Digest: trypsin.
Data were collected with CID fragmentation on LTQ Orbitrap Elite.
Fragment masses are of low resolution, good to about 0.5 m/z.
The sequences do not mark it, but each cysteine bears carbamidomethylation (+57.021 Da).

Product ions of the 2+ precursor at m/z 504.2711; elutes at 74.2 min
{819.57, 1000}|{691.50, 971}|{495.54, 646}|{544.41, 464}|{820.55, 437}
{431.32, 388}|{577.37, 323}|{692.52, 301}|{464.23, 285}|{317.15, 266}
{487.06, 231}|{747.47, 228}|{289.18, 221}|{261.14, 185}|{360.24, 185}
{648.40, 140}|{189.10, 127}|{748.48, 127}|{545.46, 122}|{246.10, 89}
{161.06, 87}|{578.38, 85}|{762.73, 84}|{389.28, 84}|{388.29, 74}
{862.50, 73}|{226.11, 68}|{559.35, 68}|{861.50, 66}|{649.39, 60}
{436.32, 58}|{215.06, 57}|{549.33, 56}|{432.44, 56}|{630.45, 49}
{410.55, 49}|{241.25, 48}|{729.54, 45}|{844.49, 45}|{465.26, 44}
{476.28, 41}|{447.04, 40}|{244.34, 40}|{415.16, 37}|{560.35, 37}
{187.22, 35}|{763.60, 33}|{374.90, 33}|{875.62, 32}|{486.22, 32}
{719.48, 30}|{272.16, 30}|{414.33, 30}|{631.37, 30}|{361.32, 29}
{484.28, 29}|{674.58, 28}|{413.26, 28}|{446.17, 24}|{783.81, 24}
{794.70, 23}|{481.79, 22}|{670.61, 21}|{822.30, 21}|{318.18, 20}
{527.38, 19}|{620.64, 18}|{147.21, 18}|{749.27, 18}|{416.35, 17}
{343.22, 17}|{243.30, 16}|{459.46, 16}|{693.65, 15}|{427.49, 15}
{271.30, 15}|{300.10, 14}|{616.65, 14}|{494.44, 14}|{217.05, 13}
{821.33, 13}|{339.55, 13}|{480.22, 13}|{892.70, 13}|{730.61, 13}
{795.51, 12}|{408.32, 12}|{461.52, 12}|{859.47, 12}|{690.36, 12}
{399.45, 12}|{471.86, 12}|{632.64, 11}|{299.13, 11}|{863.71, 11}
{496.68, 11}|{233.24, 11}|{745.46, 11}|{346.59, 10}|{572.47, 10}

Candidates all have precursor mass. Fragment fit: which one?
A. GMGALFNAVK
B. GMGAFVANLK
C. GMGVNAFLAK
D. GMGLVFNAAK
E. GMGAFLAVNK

E; GMGAFLAVNK. The b and y ions that match come to 14 for A, 13 for B, 9 for C, 10 for D and 18 for E.

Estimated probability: 0.99
Assignments:
ion	m/z
y2	261.14
y3	360.24
y4	431.32
y5	544.41
y6	691.50
y8	819.57
b2	189.10
b3	246.10
b4	317.15
b5	464.23
b6	577.37
b7	648.40
b8	747.47
b9	861.50
y4-H2O	413.26
y4-NH3	414.33
b5-H2O	446.17
b6-H2O	559.35
b7-H2O	630.45
b9-NH3	844.49
a2	161.06
a4	289.18
a6	549.33
a8	719.48
parent-H2O++	495.54
y3 isotope	361.32
y4 isotope	432.44
b5 isotope	465.26
y5 isotope	545.46
b6 isotope	578.38
b7 isotope	649.39
y6 isotope	692.52
b8 isotope	748.48
y8 isotope	820.55